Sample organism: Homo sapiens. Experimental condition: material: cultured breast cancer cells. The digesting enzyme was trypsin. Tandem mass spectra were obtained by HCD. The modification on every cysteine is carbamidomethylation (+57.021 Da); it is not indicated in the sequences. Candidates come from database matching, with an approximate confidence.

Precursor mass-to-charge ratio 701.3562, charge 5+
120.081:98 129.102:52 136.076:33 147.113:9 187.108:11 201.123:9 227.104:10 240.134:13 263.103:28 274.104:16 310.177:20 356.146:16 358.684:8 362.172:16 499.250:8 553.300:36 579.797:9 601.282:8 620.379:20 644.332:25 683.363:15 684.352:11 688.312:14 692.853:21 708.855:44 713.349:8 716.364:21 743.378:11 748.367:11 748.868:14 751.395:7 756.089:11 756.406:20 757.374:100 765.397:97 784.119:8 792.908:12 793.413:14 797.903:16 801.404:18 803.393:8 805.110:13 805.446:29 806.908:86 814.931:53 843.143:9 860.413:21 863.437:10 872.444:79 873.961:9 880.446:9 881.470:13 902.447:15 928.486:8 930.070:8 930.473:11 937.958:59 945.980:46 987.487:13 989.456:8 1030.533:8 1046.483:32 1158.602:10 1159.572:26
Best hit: KLDEDSLTKQPEEVFDVLEKLGEGSYGSVYK
Certainty: confident, 99%
Mods: none
Calculated mass: 3501.7403 Da
Matched intensity: 82%
Measured neutral mass: 3501.745 Da
Explained peaks: 120.08 -> imm F | 129.10 -> y1-H2O+ | 136.08 -> imm Y | 147.11 -> y1+ | 187.11 -> internal-SV | 201.12 -> internal-SL | 227.10 -> internal-PE | 263.10 -> internal-FD | 274.10 -> internal-EGS | 310.18 -> y2+ | 356.15 -> internal-PEE | 358.68 -> y6++ | 362.17 -> internal-VFD | 553.30 -> y5+ | 601.28 -> b5+ | 644.33 -> y12++ | 688.31 -> b6+ | 692.85 -> b12++ | 708.86 -> y13++ | 716.36 -> y6+ | 748.37 -> b13-H2O++ | 748.87 -> b13-NH3++ | 757.37 -> b13++ | 765.40 -> y14++ | 797.90 -> b14-H2O++ | 801.40 -> b7+ | 803.39 -> y7+ | 806.91 -> b14++ | 814.93 -> y15++ | 860.41 -> y8+ | 863.44 -> y16-H2O++ | 872.44 -> y16++ | 880.45 -> b15++ | 902.45 -> b8+ | 937.96 -> b16++ | 945.98 -> y17++ | 987.49 -> b17++ | 989.46 -> y9+ | 1030.53 -> b9+ | 1046.48 -> y10+ | 1158.60 -> b10+ | 1159.57 -> y11+